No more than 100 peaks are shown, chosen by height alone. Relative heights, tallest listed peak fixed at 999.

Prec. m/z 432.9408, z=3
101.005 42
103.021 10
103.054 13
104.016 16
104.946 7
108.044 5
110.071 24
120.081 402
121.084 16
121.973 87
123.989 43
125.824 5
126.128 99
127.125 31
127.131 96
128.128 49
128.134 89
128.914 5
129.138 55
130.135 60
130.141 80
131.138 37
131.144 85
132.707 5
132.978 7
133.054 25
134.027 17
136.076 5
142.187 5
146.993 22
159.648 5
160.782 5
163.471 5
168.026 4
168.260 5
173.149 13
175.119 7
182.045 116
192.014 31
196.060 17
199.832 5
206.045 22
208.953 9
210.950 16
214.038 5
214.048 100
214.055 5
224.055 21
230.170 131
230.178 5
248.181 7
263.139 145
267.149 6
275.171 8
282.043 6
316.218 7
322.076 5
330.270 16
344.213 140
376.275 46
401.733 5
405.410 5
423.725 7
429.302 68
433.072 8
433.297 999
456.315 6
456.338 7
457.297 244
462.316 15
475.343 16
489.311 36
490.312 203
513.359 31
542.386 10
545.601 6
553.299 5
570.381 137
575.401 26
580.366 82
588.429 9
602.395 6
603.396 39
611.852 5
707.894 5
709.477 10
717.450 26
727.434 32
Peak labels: imm F (120.081), imm F 13C (121.084), tag reporter (126.128), tag reporter (127.125), tag reporter (127.131), tag reporter (128.128), tag reporter (128.134), tag reporter (129.138), tag reporter (130.135), tag reporter (130.141), tag reporter (131.138), tag reporter (131.144), intact tag (230.170), a1 (316.218), b1 (344.213), y1 (376.275), a2 (429.302), b2 (457.297), a3 (542.386), b3 (570.381), y3 (580.366), b4 (717.450), y4 (727.434)
ID: (+229.16)-NIIFFGK(+229.16) 90%
Modified residues: a TMT 6/10/11-plex tag on the N-terminus and a TMT 6/10/11-plex tag on K7; Elemental formula: C58[13C]8H103N11[15N]2O13; Theoretical neutral mass: 1295.8007 Da; Explained intensity: 46%; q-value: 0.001; Stretches of unproven order: F5-G6

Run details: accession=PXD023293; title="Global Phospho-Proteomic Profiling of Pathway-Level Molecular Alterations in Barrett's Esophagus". In terms of species, the sample is from Homo sapiens. Sample conditions: material: esophageal biopsy; multiplexed: Barrett's esophagus, paired adjacent normal and non-Barrett's control biopsies. Proteins were cut into peptides with trypsin. The data come from Q Exactive HF-X. Charge deconvolution was applied to those fragments whose charge was readable.